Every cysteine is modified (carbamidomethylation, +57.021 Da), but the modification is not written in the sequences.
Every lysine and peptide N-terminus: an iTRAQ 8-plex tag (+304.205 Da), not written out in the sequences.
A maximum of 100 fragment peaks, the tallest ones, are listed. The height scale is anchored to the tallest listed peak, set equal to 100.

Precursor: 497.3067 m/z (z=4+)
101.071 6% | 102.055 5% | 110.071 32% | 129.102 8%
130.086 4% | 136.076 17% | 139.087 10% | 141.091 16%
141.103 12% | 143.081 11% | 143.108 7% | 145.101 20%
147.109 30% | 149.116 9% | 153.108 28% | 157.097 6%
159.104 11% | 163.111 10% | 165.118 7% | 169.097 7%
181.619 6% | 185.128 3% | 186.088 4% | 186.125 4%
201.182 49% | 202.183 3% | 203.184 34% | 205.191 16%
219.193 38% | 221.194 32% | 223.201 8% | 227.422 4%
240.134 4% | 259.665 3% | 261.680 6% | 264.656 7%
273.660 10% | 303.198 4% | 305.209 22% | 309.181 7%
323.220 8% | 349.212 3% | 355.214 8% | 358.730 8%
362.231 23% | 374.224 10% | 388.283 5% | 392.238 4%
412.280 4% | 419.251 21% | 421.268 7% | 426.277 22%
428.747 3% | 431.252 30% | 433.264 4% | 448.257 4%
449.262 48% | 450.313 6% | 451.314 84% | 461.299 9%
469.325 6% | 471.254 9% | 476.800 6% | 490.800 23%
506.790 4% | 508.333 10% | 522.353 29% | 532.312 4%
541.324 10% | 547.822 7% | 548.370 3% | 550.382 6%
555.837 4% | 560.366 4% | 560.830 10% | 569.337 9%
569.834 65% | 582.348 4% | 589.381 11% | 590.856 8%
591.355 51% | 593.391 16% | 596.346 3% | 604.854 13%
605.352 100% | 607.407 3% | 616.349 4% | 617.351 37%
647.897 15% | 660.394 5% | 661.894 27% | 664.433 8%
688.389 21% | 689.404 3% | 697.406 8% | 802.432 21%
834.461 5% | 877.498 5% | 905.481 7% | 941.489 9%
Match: NKETGALAAAK, firm, 99%
PTMs: only the fixed ones; Theoretical neutral mass: 1985.2038 Da; Share of listed intensity explained: 32%; Cleavages seen: 10 of 10; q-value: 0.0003; Source protein: non-specific serine/threonine protein kinase (STK10, A0A452FMS7); Location: 55-65; Taxon: Capra hircus; Order not shown by the fragments: none
Ion assignments: Imm-E at 102.055, y2++ at 261.680, cleaved tag at 305.209, b1 at 419.251, b2++ at 426.277, y1 at 451.314, b3++ at 490.800, y2 at 522.353, b4-H2O++ at 532.312, b4++ at 541.324, b5-H2O++ at 560.830, b5++ at 569.834, y3 at 593.391, b6-H2O++ at 596.346, b6++ at 605.352, b7++ at 661.894, y4 at 664.433, b8++ at 697.406

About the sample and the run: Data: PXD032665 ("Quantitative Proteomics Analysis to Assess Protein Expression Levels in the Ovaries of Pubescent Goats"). The material is from Capra hircus. The sample: strain: Anhui white goat; material: ovary; itraq mix: prepubertal and pubertal ovaries. Digestion was done with trypsin. Spectra from Q Exactive HF.